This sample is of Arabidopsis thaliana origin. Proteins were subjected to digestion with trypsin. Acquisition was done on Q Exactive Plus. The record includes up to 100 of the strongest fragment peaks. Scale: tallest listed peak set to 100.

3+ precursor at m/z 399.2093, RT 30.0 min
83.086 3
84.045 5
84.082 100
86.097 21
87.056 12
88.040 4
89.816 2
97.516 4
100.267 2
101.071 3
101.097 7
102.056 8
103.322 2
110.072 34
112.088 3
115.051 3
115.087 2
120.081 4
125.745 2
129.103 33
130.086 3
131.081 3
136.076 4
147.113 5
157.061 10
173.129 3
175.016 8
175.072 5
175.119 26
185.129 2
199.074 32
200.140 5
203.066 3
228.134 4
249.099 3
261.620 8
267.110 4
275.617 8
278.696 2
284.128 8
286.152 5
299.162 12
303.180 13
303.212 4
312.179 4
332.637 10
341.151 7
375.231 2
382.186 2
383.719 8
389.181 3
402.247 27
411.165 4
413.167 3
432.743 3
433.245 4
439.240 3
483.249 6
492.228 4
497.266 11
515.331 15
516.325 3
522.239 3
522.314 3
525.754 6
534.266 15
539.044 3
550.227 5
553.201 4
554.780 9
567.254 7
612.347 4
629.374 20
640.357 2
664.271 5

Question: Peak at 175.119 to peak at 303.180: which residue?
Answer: The gap comes to 128.061. The residue that fits is glutamine (Q), residue mass 128.059.

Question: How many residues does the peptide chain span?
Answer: The peptide has 10 residues.

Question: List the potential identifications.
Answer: KGDEHNIVQR
Probability: 0.99

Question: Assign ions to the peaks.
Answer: 84.045: imm(E-H2O), 84.082: imm(K-NH3), 86.097: imm(L/I), 87.056: imm(N), 88.040: imm(D), 101.071: imm(Q), 102.056: imm(E), 110.072: imm(H), 112.088: imm(R-NH3), 175.119: y1, 275.617: b5-NH3²⁺, 284.128: b5²⁺, 286.152: y2-NH3, 299.162: y7³⁺, 303.180: y2, 332.637: b6-NH3²⁺, 341.151: b6²⁺, 383.719: y6²⁺, 389.181: b7-NH3²⁺, 402.247: y3, 413.167: b4-NH3, 439.240: y7-H2O²⁺, 515.331: y4, 525.754: y9-NH3²⁺, 534.266: y9²⁺, 550.227: b5-NH3, 567.254: b5, 612.347: y5-NH3, 629.374: y5, 664.271: b6-NH3